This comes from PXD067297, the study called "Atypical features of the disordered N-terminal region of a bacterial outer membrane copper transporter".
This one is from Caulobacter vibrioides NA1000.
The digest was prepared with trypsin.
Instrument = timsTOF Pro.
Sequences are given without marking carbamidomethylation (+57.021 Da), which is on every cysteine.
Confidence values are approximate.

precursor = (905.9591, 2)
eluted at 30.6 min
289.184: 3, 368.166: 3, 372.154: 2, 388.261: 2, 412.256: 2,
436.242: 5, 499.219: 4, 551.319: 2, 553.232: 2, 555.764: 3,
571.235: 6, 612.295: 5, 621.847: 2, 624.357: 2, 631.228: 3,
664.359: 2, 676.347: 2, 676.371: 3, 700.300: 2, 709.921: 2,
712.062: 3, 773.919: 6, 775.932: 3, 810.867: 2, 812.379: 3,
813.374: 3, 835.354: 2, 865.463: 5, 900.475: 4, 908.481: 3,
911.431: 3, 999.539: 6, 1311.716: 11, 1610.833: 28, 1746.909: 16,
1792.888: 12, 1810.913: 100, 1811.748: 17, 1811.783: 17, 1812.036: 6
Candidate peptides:
#1 EAPSDAQIVSHQLM(ox)LR, probability 90%
Chemical formula: C76H127N23O26S
Calculated mass: 1809.9043 Da
Mass error: -0.4 ppm
Bonds covered: 6 of 15
Protein's organism: Caulobacter vibrioides
Measured neutral mass: 1809.904 Da
Assigned peaks: 412.256 is AQIV internal, 553.232 is b6-H2O, 571.235 is b6, 612.295 is PSDAQI internal, 676.371 is y5, 812.379 is b8, 900.475 is y7, 911.431 is b9, 999.539 is y8, 1311.716 is y11, 1610.833 is y14, 1810.913 is parent